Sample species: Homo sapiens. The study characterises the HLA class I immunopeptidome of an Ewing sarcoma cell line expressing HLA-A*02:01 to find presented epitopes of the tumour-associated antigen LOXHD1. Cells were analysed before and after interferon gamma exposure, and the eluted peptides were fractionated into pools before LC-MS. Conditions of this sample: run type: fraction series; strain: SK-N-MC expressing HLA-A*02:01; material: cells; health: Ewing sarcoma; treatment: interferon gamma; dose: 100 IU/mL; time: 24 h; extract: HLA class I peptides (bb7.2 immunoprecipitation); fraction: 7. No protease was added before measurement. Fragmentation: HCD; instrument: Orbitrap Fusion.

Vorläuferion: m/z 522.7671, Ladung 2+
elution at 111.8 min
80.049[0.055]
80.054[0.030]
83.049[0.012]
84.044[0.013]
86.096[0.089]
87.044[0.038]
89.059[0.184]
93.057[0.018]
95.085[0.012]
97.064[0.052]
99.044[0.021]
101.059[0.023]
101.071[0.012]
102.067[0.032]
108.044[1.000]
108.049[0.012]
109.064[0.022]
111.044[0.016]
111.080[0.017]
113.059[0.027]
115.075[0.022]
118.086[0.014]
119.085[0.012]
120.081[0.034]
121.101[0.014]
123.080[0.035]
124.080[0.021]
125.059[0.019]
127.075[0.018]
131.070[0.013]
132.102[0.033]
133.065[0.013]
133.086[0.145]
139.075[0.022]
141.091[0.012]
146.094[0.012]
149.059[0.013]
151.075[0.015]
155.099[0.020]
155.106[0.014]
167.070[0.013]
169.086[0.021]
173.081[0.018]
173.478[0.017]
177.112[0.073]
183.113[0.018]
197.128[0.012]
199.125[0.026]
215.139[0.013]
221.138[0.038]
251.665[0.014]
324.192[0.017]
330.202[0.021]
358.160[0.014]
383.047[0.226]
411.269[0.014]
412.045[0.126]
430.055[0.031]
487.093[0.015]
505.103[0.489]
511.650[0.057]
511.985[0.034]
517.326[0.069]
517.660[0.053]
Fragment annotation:
m/z 132.10: y1 +I
m/z 330.20: y3 +PT
m/z 324.19: b3 +(-17.03)-QVL
m/z 215.14: y2-18
m/z 84.04: a1
m/z 183.11: a2
m/z 86.10: imm. L/I
m/z 101.07: imm. Q
m/z 120.08: imm. F
Match: (-17.03)-QVLEDFPTI
P(correct): 80%